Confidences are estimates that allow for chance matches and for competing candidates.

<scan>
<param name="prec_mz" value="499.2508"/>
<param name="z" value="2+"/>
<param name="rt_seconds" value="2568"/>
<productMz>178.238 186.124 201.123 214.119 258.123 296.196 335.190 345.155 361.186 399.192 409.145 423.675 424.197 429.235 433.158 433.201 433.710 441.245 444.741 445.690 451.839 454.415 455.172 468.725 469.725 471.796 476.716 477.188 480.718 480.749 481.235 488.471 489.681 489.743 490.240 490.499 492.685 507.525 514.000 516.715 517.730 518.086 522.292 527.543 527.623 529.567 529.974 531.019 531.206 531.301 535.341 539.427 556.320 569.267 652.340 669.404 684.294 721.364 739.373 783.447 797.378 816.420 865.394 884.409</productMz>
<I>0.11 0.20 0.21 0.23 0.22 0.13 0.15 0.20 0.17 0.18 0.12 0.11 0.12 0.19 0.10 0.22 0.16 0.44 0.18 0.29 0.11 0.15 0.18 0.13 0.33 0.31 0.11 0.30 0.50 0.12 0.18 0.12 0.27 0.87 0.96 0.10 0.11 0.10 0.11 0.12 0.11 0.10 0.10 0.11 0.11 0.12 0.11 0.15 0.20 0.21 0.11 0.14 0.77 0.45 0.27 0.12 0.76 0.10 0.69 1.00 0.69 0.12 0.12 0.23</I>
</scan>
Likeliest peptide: ISIDGSRSY (prob. 0.90); ISLDPQTSH (prob. 0.05)
Modified residues: none
Chemical formula: C42H68N12O16
Mass error: -0.6 ppm
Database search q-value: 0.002
Protein match: Structural maintenance of chromosomes protein 6 (SMC6, Q96SB8)
Neutral mass: 996.487 Da
Order not fixed by the main ion series: G5-S8
Peak identities for the leading candidate:
201.123	b(2)
296.196	b(3)-H2O
399.192	y(7) 2+
429.235	b(4)
569.267	y(5)
684.294	y(6)
797.378	y(7)
816.420	b(8)
884.409	y(8)

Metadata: The material is from Homo sapiens. The sample: material: kidney tumor tissue; clinical group: clear cell renal cell carcinoma. No protease was used to prepare these peptides. Instrument = LTQ Orbitrap; fragmentation = CID.